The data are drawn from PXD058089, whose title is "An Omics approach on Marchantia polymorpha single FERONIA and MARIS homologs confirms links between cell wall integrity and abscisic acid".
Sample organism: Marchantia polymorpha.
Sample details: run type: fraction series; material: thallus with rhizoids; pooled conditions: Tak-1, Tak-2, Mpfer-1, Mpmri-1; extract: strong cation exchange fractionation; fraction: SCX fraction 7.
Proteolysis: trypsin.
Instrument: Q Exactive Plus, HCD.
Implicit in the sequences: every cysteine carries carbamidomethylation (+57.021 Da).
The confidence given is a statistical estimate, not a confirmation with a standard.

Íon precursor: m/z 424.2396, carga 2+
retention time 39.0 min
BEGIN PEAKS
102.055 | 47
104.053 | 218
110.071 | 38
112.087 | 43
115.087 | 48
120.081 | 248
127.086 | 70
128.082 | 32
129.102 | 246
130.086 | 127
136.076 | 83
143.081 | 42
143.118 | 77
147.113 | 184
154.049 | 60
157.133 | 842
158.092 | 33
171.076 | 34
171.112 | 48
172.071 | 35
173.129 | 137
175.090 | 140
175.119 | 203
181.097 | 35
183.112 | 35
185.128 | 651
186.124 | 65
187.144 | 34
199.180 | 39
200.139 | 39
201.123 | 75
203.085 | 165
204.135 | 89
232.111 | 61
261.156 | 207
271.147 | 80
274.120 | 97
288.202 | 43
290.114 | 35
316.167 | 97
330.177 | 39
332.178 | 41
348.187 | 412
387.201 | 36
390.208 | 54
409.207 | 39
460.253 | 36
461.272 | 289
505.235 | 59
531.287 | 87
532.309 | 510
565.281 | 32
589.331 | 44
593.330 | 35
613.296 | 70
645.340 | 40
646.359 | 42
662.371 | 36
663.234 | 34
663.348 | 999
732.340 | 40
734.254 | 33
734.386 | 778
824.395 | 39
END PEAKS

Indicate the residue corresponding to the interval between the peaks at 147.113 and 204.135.
The spacing of 57.022 matches glycine (G), whose residue mass is 57.021.

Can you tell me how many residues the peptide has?
Number of residues: 9.

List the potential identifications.
IAMALSGGK
Chance of being right: 0.99

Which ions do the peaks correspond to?
104.05 -> immonium M, 129.10 -> y(1)-18, 130.09 -> y(1)-17, 147.11 -> y(1), 157.13 -> a(2), 173.13 -> internal LS-28, 175.09 -> internal AM-28, 183.11 -> internal LS-18, 185.13 -> b(2), 186.12 -> y(2)-18, 201.12 -> internal LS, 203.09 -> internal AM, 204.14 -> y(2), 261.16 -> y(3), 274.12 -> internal AMA, 316.17 -> b(3), 330.18 -> y(4)-18, 332.18 -> y(7)(2+), 348.19 -> y(4), 387.20 -> b(4), 461.27 -> y(5), 532.31 -> y(6), 645.34 -> y(7)-18, 663.35 -> y(7), 734.39 -> y(8)

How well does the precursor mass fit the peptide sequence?
Referenced to the computed m/z of 424.2389, the error is +1.6 ppm.

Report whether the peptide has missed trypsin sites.
There are none.

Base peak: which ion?
The annotation at m/z 663.348 is y(7), which stands for the last 7 residues (MALSGGK), charge 1+.